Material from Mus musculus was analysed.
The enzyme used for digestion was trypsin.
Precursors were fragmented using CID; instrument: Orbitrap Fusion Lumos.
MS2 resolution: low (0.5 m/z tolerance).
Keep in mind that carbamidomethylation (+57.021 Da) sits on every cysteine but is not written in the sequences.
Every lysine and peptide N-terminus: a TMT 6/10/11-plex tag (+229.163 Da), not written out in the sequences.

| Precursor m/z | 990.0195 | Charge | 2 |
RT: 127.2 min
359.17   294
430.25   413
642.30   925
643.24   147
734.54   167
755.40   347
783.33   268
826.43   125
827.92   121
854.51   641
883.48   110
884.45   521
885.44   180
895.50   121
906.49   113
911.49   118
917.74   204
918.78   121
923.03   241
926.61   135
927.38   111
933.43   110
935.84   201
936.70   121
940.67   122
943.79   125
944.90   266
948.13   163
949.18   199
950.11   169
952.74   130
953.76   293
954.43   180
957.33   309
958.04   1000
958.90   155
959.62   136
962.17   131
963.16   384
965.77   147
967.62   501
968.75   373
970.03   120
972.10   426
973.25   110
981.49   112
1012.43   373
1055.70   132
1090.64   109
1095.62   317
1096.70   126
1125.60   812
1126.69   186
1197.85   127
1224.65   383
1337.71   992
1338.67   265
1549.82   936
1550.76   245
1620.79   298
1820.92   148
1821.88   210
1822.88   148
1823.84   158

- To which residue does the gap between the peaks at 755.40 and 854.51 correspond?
  The interval measures 99.11 and matches valine (V), residue mass 99.07.

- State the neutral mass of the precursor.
  1978.024 Da, found by subtracting 1.00728 from the m/z and multiplying the difference by 2.

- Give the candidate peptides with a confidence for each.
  {"EAPDLVLQTCCSK": 0.99}

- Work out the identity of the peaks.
    783.33 y4
  884.45 y5
  1012.43 y6
  1125.60 y7
  1224.65 y8
  1337.71 y9
  1549.82 y11
  1620.79 y12
  359.17 b1
  430.25 b2
  642.30 b4
  755.40 b5
  854.51 b6
  967.62 b7
  1095.62 b8
  643.24 b4 13C
  885.44 y5 13C
  968.75 b7 13C
  1096.70 b8 13C
  1126.69 y7 13C
  1550.76 y11 13C

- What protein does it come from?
  von Willebrand factor (Vwf, Q8CIZ8), residues 1660 to 1672.

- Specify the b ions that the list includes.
  b1, b2, b4, b5, b6, b7 and b8.

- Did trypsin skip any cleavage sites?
  No site was missed.

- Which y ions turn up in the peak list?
  y4, y5, y6, y7, y8, y9, y11 and y12.